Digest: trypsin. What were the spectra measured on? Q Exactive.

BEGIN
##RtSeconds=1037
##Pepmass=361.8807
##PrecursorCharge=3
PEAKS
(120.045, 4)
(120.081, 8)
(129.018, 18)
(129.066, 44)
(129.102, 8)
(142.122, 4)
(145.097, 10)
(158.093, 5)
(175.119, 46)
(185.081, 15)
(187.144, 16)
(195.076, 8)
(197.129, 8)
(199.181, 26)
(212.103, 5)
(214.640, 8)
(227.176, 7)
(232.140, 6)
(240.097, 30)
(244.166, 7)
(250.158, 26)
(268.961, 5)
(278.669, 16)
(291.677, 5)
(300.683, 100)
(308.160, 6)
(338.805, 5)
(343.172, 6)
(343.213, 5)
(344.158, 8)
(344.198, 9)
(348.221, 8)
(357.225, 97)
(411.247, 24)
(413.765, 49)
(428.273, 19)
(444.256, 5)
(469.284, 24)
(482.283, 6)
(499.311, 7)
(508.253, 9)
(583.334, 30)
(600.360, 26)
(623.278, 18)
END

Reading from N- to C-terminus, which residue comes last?
Residue: arginine (R).

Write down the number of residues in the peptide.
The peptide has 9 residues.

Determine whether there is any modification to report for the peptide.
No.

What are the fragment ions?
y1: 175.119
y3: 428.273
y3++: 214.640
y4: 499.311
y4++: 250.158
y5: 600.360
y5++: 300.683
y6++: 357.225
y7++: 413.765
y1-NH3: 158.093
y3-NH3: 411.247
y4-NH3: 482.283
y5-NH3: 583.334
y5-H2O++: 291.677
y6-H2O++: 348.221
y8-NH3++: 469.284
b2-H2O: 240.097
internal LI-CO: 199.181
internal LI: 227.176

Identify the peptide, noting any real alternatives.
{"EQLITAPRR": "99%"}